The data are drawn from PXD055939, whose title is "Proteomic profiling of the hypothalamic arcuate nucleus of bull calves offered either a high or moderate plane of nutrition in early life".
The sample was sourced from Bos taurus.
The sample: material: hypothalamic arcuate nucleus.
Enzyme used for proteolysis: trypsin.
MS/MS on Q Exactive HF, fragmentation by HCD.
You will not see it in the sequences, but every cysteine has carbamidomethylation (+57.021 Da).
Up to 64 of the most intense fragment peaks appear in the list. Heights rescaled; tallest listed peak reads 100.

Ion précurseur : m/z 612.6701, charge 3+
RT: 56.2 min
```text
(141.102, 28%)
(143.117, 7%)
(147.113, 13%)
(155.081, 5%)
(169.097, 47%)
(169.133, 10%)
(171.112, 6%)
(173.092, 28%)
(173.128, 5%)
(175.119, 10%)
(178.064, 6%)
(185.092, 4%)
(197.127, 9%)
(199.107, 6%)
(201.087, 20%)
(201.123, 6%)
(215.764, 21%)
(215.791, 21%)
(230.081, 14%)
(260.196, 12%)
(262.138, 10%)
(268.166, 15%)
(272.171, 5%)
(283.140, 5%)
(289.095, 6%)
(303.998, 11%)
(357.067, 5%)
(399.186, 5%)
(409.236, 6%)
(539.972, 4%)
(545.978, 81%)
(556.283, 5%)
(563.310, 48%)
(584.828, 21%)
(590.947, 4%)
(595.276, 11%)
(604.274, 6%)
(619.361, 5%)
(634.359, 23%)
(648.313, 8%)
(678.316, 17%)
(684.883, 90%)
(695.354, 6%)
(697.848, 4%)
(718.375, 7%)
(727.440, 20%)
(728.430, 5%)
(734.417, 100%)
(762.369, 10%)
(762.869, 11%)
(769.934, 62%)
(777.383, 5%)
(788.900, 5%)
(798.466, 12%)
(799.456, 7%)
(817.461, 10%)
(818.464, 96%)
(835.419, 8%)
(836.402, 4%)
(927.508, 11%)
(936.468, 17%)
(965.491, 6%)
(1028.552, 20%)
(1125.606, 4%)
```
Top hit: AEPAVTVANPRDEIVVR
Certainty: probable
Close rivals: none in contention
PTMs: none
Share of listed intensity explained: 59%
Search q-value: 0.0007
Protein: Reticulon (RTN4, F1N405)
Position in protein: 317-333
Observed mass: 1834.988 Da
Order not fixed by the main ion series: A1-E2, A8-V16
Assigned peaks: 734.417 is y13^2 | 818.464 is y15^2 | 684.883 is y12^2 | 545.978 is y15^3 | 769.934 is y14^2 | 169.097 is internal-PA | 173.092 is a2 | 141.102 is internal-PA-CO | 634.359 is y11^2 | 584.828 is y10^2 | 201.087 is b2 | 268.166 is internal-PAV | 175.119 is y1 | 143.117 is internal-AV-CO | 201.123 is internal-VT | 171.112 is internal-AV | 173.128 is internal-VT-CO | 283.140 is internal-ANP